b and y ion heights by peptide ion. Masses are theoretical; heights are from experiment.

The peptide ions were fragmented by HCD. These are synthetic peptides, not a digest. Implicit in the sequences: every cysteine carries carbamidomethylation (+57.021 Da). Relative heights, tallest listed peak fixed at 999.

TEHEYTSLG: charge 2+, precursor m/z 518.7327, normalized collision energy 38
	189.123	370 y2
	231.098	60 b2
	368.156	639 b3
	497.199	999 b4
	660.262	500 b5
	761.310	150 b6
	848.342	190 b7

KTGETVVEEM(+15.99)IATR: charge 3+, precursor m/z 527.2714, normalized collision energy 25
	175.119	110 y1
	276.167	210 y2
	304.165	160 y5^2
	308.669	30 b6^2
	347.204	649 y3
	358.203	60 b7^2
	368.687	120 y6^2
	416.214	50 b4
	422.724	60 b8^2
	433.208	80 y7^2
	460.288	539 y4
	482.742	160 y8^2
	487.245	160 b9^2
	517.262	200 b5
	560.763	150 b10^2
	607.323	390 y5
	616.330	999 b6
	715.398	519 b7
	726.356	20 y13^2
	736.366	380 y6
	844.441	260 b8
	865.408	420 y7
	964.477	130 y8
	973.484	140 b9
	1120.519	110 b10

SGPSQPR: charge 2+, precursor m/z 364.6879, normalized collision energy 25
	145.061	80 b2
	175.119	20 y1
	242.114	10 b3
	272.172	110 y2
	292.661	999 y5^2
	321.172	120 y6^2
	400.230	70 y3
	487.262	260 y4
	584.315	240 y5
	641.337	30 y6

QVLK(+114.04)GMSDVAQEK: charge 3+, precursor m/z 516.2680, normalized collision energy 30
	147.113	130 y1
	228.134	120 b2
	238.129	10 y4^2
	276.155	170 y2
	287.663	40 y5^2
	341.218	40 b3
	345.177	20 y6^2
	386.213	100 b6^2
	388.693	50 y7^2
	404.214	150 y3
	475.251	959 y4
	574.320	619 y5
	583.356	10 b4
	603.793	190 y10^2
	660.335	260 y11^2
	689.346	619 y6
	771.418	20 b6
	776.378	999 y7
	907.419	90 y8
	964.440	330 y9

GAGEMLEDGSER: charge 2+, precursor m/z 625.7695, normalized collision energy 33
	129.066	190 b2
	175.119	380 y1
	186.087	250 b3
	304.162	90 y2
	315.130	240 b4
	446.170	70 b5
	448.215	519 y4
	468.708	50 y8^2
	563.242	460 y5
	692.285	999 y6
	805.369	949 y7
	936.409	789 y8
	1065.452	50 y9
	1122.473	180 y10

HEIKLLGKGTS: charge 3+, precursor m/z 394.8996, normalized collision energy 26
	106.050	180 y1
	254.648	90 b4^2
	267.109	649 b2
	311.190	679 b5^2
	367.732	180 b6^2
	380.193	509 b3
	392.214	160 y4
	402.253	120 y8^2
	449.235	859 y5
	508.288	519 b4
	523.316	100 y10^2
	539.324	170 b10^2
	562.320	999 y6
	621.372	180 b5
	675.404	160 y7

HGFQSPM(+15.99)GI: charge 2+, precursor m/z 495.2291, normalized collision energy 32
	132.102	210 y1
	189.123	490 y2
	195.088	240 b2
	235.611	30 b4^2
	279.127	100 b5^2
	327.653	120 b6^2
	336.159	140 y3
	342.156	170 b3
	401.171	150 b7^2
	429.682	30 b8^2
	433.212	320 y4
	470.215	340 b4
	520.244	70 y5
	557.247	999 b5
	654.299	60 b6
	795.371	30 y7
	801.335	340 b7
	858.356	190 b8

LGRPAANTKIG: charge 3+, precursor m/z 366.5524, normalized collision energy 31
	159.113	160 y3^2
	164.111	40 b3^2
	171.113	40 b2
	189.123	400 y2
	212.637	20 b4^2
	248.156	160 b5^2
	283.674	80 b6^2
	317.218	320 y3
	327.214	350 b3
	340.696	30 b7^2
	386.222	50 y8^2
	391.219	30 b8^2
	418.266	210 y4
	424.267	40 b4
	455.267	999 b9^2
	464.272	30 y9^2
	492.783	559 y10^2
	495.304	869 b5
	511.809	20 b10^2
	532.309	170 y5
	566.341	460 b6
	603.346	40 y6
	674.383	20 y7
	680.384	150 b7
	771.436	50 y8
	781.432	80 b8

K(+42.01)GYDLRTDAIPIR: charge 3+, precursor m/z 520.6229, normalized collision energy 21
	228.134	80 b2
	385.256	100 y3
	388.208	30 b6^2
	391.198	40 b3
	471.280	40 y8^2
	496.246	90 b8^2
	506.225	340 b4
	527.822	999 y9^2
	531.764	100 b9^2
	569.377	60 y5
	585.336	130 y10^2
	588.306	40 b10^2
	666.867	310 y11^2
	695.378	380 y12^2
	785.452	10 y7
	1062.521	30 b9

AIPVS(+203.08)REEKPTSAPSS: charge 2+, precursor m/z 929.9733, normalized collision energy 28
	185.128	90 b2
	282.181	20 b3
	290.135	539 y3
	361.172	80 y4
	646.304	380 y7
	739.852	20 y12^2
	774.399	90 y8
	785.410	60 b13^2
	837.913	999 y14^2
	877.452	20 b15^2
	894.455	10 y15^2
	903.442	20 y9
	956.505	20 b7
	1032.484	10 y10
	1085.547	60 b8
	1213.642	280 b9
	1478.697	10 y12
	1569.812	110 b13
	1674.818	40 y14

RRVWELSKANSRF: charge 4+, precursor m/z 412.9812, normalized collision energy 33
	157.108	60 b2^2
	166.086	80 y1
	297.653	20 y5^2
	299.682	50 b4^2
	313.210	20 b2
	322.187	50 y2
	361.701	70 y6^2
	364.204	999 b5^2
	376.221	959 b9^3
	405.217	60 y7^2
	409.219	529 y3
	414.235	20 b10^3
	420.746	370 b6^2
	461.759	50 y8^2
	464.262	569 b7^2
	523.262	869 y4
	526.280	50 y9^2
	528.309	639 b8^2
	563.828	60 b9^2
	594.299	739 y5
	598.357	20 b4
	722.394	50 y6
	727.400	30 b5
	809.426	40 y7
	840.484	30 b6

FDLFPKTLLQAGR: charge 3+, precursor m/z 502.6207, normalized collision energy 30
	175.119	30 y1
	232.140	50 y2
	263.103	360 b2
	272.664	20 y5^2
	303.178	170 y3
	376.187	170 b3
	431.236	340 y4
	443.777	150 y8^2
	492.303	999 y9^2
	523.255	10 b4
	544.320	210 y5
	565.838	360 y10^2
	622.380	160 y11^2
	657.404	130 y6
	679.893	240 y12^2
	758.452	400 y7
	849.451	30 b7
	886.547	90 y8
	962.535	50 b8
	983.600	180 y9

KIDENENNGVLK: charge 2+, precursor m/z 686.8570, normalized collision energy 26
	147.113	337 y1
	242.186	261 b2
	260.197	608 y2
	357.213	239 b3
	359.265	54 y3
	416.287	87 y4
	479.217	43 b8^2
	486.256	109 b4
	507.728	185 b9^2
	530.330	65 y5
	557.262	65 b10^2
	600.299	33 b5
	613.804	33 b11^2
	622.810	87 y11^2
	644.373	174 y6
	729.341	87 b6
	773.415	130 y7
	843.384	33 b7
	887.458	282 y8
	957.427	43 b8
	1014.449	185 b9
	1016.501	293 y9
	1113.517	521 b10
	1131.528	999 y10
	1226.601	304 b11
	1244.612	445 y11

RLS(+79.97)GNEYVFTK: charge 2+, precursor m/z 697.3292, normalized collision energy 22
	147.113	430 y1
	248.160	899 y2
	270.192	500 b2
	395.229	999 y3
	437.191	230 b3
	450.684	80 b7^2
	494.297	230 y4
	500.218	170 b8^2
	573.753	150 b9^2
	608.255	80 b5
	624.276	270 b10^2
	657.361	989 y5
	737.298	340 b6
	900.361	360 b7
	957.468	799 y8
	999.430	979 b8
	1124.466	300 y9
	1146.498	609 b9
	1247.546	160 b10